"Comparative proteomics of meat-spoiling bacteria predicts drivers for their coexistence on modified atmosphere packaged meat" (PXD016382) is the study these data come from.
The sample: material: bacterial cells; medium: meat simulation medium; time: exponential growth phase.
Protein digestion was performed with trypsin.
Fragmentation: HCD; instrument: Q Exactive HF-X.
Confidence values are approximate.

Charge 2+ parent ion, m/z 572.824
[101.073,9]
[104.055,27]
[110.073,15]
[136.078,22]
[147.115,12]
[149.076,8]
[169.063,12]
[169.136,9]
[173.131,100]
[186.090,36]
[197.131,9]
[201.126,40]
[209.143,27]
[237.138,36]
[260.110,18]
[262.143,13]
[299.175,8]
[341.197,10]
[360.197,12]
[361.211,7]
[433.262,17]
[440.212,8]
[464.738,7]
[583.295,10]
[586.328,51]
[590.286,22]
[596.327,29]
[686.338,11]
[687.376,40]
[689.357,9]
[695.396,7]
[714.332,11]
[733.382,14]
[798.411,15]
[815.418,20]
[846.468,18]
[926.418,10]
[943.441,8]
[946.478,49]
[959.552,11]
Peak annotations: {"y1": 147.115, "y6": 733.382, "y7": 846.468, "y8": 959.552, "b2": 186.090, "b3": 299.175, "y5-H2O": 586.328, "b2-NH3": 169.063, "imm Q": 101.073}
Call: GQIIEQSIEK - 0.90
PTMs: none
Molecular formula: C49H85N13O18
Matched intensity: 21%
Bonds covered: 4 of 9
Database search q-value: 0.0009
Organism: Carnobacterium maltaromaticum
Neutral mass: 1143.633 Da
Further peaks fit a co-eluting peptide: TTHTAAMVTDVGGVDDK, charge 3, m/z 573.28; its peaks: y2 262.143, b6 583.295, y6 590.286, y7 689.357, b7 714.332